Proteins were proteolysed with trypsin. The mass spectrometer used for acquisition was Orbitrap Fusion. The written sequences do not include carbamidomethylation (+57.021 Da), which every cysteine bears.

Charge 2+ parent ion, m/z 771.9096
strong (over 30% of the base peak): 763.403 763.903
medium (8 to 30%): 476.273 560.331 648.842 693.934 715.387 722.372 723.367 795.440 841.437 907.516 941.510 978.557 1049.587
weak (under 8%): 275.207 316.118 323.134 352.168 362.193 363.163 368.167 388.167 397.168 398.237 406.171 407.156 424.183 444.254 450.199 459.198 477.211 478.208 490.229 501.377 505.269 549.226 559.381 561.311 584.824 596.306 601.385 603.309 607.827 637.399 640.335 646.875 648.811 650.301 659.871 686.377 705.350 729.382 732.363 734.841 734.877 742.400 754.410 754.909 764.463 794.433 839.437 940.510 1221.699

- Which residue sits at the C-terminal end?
  The residue is lysine (K).

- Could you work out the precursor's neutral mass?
  1541.805 Da [(m/z − 1.00728) × 2].

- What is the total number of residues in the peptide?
  13 amino acid residues.

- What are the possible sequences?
  * VFENLVHEVEVTK, 0.99

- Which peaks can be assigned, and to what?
  y4 (476.273), y7 (841.437), y8 (940.510), y11^2 (648.842), y12^2 (722.372), b4 (490.229), b5 (603.309), b7 (839.437), y6-18 (686.377), y11-17^2 (640.335), prec-17^2 (763.403), prec-17^2 isotope (763.903)

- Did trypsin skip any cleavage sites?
  It has none.

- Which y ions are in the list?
  y4, y7, y8, y11 and y12.

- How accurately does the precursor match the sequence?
  Theory gives m/z 771.9118; the error is then -2.8 ppm.

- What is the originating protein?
  alpha-L-rhamnosidase (BB050_03349, A0AAC9GJL6, Flavobacterium anhuiense), residues 712 to 724 (shared; other genes: 1).